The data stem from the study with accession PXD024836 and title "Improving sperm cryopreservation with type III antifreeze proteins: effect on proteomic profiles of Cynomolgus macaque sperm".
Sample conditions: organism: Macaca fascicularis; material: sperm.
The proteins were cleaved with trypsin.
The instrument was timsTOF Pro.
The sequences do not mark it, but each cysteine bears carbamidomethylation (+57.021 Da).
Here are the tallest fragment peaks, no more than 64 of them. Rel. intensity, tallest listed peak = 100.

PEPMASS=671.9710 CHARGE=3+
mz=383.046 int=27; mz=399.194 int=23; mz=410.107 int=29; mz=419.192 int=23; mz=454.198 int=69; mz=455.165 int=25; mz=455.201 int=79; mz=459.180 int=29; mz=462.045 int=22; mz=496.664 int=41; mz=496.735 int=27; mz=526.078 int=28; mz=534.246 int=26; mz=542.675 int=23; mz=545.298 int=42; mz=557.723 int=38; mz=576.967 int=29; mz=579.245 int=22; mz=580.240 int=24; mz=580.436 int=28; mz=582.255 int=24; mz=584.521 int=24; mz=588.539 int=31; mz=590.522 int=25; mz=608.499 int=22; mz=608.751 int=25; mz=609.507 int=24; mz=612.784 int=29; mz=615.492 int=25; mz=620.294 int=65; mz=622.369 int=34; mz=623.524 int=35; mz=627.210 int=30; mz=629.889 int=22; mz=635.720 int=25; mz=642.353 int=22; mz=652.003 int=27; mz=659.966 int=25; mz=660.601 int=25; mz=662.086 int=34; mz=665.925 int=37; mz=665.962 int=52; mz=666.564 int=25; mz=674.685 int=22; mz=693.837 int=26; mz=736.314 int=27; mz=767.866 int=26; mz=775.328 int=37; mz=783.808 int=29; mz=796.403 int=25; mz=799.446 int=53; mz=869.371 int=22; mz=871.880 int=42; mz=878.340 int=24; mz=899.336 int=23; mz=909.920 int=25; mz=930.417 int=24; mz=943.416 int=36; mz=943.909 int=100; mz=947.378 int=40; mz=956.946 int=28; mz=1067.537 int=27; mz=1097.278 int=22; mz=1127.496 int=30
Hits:
1) KGSSGKPGVGPDGDFSSPGSGH 90%
Matched intensity: 25%; Cleavages seen: 9 of 21; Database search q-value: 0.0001; Termini: one end was not made by the enzyme; Order taken from the database: G2-K6, G8-V9, P11-D12, G13-D14, P18-H22
Ion assignments: b5-H2O 399.194, internal-FSSP 419.192, y5 454.198, b6 545.298, y12^2+ 580.240, y13^2+ 608.751, b14^2+ 620.294, b7 642.353, precursor-H2O^3+ 665.962, b15^2+ 693.837, y8 775.328, y21^2+ 943.416, y10 947.378, b12 1067.537